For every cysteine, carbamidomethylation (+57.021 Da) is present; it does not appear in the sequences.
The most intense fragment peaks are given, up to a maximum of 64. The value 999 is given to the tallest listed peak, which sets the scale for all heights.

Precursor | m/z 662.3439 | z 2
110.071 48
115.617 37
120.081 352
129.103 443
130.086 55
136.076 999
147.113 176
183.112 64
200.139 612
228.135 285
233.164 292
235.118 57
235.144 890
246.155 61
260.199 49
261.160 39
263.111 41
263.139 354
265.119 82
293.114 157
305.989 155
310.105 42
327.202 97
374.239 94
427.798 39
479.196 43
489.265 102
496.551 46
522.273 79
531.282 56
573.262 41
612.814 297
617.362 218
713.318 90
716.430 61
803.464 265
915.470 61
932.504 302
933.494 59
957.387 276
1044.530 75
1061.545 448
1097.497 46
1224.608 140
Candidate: VYEESVKDNLK
Probability: 0.99
Chemical formula: C58H94N14O21 | Monoisotopic mass: 1322.6718 Da | Mass error: +1.1 ppm | Bond coverage: 10 of 10 | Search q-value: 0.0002 | From protein: Ketol-acid reductoisomerase (NADP(+)) (ilvC, Q18C83) | Residues: 89-99 | Protein's organism: Clostridioides difficile | Order not shown by the fragments: none
What each peak is:
| m/z | ion |
|---|---|
| 129.103 | y1-H2O |
| 130.086 | y1-NH3 |
| 136.076 | immonium Y |
| 147.113 | y1 |
| 200.139 | NL-CO internal |
| 228.135 | NL internal |
| 235.144 | a2 |
| 260.199 | y2 |
| 263.139 | b2 |
| 265.119 | YE-CO internal |
| 293.114 | YE internal |
| 374.239 | y3 |
| 489.265 | y4 |
| 522.273 | y9-H2O^2 |
| 531.282 | y9^2 |
| 612.814 | y10^2 |
| 617.362 | y5 |
| 716.430 | y6 |
| 803.464 | y7 |
| 915.470 | y8-NH3 |
| 932.504 | y8 |
| 1044.530 | y9-NH3 |
| 1061.545 | y9 |
| 1224.608 | y10 |

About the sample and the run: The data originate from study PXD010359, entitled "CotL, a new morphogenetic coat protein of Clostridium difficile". The sample was taken from Clostridioides difficile 630. Recorded for this sample: strain: 630; material: spores; extract: total spore proteins, urea 8 M. Digest: trypsin. Spectra from Q Exactive HF, fragmentation method HCD.